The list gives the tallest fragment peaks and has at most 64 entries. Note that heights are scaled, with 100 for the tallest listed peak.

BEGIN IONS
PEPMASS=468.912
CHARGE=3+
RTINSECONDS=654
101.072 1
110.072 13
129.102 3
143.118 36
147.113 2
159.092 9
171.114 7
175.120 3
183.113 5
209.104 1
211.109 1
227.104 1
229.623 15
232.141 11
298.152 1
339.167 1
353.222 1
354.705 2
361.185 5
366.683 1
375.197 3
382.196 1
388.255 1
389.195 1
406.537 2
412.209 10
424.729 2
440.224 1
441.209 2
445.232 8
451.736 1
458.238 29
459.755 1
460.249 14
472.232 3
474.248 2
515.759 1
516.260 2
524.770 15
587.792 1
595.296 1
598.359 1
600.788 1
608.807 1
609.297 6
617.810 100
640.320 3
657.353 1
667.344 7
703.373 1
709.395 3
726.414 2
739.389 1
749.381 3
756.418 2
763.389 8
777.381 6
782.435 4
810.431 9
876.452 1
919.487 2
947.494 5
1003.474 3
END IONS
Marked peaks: 110.072: imm H, 143.118: a2, 159.092: imm W, 171.114: b2, 175.120: y1, 209.104: internal-AH, 227.104: internal-PE, 229.623: y4 2+, 232.141: y2, 298.152: y5 2+, 361.185: y3, 382.196: y7 2+, 412.209: y10 3+, 440.224: y4-H2O, 441.209: y4-NH3, 445.232: y11 3+, 451.736: y8-NH3 2+, 458.238: y4, 460.249: y8 2+, 472.232: internal-WER, 474.248: b8 2+, 515.759: y9-H2O 2+, 516.260: y9-NH3 2+, 524.770: y9 2+, 595.296: y5, 608.807: y10-H2O 2+, 609.297: y10-NH3 2+, 617.810: y10 2+, 667.344: y11 2+, 739.389: b6, 763.389: y7, 782.435: a7, 810.431: b7, 919.487: y8, 947.494: b8
Assignment: AVWERPAHPEGR (0.99)
Modified residues: none; Calculated mass: 1403.7058 Da; Backbone bonds with an ion: 11 of 11; Protein match: Phosphoribosylformylglycinamidine synthase subunit PurL (purL, Q726B8); Position in protein: 439-450; Observed mass: 1403.714 Da; Residues the ladder does not order: none

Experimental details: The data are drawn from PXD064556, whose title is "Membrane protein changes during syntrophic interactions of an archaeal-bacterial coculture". The study covers Nitratidesulfovibrio vulgaris str. Hildenborough and Methanococcus maripaludis S2. Conditions of this sample: material: whole cells; medium: CCMA medium, anaerobic, 37 °C; time: stationary phase. Protease for the digest: trypsin. Instrument and fragmentation method: Orbitrap Exploris 480, HCD.